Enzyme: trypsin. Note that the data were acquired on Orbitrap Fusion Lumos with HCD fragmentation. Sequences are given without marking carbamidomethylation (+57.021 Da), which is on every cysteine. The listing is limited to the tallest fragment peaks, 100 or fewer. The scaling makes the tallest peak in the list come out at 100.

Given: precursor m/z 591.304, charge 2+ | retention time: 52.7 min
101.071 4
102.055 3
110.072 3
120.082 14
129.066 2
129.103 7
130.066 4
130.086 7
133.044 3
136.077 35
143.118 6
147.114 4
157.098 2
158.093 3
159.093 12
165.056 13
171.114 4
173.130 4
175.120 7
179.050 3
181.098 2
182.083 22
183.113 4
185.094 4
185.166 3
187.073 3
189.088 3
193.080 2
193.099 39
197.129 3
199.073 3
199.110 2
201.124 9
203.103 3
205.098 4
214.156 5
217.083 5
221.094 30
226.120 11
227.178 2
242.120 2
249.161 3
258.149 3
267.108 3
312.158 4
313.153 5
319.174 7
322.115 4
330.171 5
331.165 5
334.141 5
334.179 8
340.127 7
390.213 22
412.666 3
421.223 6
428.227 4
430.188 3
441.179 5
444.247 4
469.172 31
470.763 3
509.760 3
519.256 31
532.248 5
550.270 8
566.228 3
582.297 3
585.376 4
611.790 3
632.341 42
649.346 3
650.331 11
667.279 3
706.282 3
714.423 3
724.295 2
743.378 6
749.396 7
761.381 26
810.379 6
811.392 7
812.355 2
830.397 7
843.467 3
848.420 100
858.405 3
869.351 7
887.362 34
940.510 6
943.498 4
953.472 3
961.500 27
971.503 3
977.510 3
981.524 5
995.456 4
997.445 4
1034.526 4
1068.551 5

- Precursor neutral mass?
  A neutral mass of 1180.593 Da follows from (m/z − 1.00728) × 2.

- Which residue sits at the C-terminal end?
  R (arginine).

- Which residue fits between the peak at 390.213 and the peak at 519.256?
  The gap equals 129.043 and corresponds to glutamine (Q) with deamidation, which has a residue mass of 129.043.

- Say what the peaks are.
  m/z 175.120: y1
m/z 319.174: y3
m/z 390.213: y4
m/z 519.256: y5
m/z 632.341: y6
m/z 761.381: y7
m/z 848.420: y8
m/z 961.500: y9
m/z 221.094: b2
m/z 334.179: b3
m/z 158.093: y1-NH3
m/z 743.378: y7-H2O
m/z 943.498: y9-H2O
m/z 532.248: b5-H2O
m/z 193.099: a2
m/z 582.297: parent-H2O++
m/z 173.130: internal-LS-CO
m/z 183.113: internal-LS-H2O
m/z 189.088: internal-SE-CO
m/z 199.073: internal-SE-H2O
m/z 201.124: internal-LS
m/z 217.083: internal-SE
m/z 312.158: internal-LSE-H2O
m/z 330.171: internal-LSE
m/z 102.055: E immonium
m/z 136.077: Y immonium

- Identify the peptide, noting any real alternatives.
  GYLSEIQ(deam)ASGR
Match probability: 90%

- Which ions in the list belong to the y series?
  y1, y3, y4, y5, y6, y7, y8 and y9.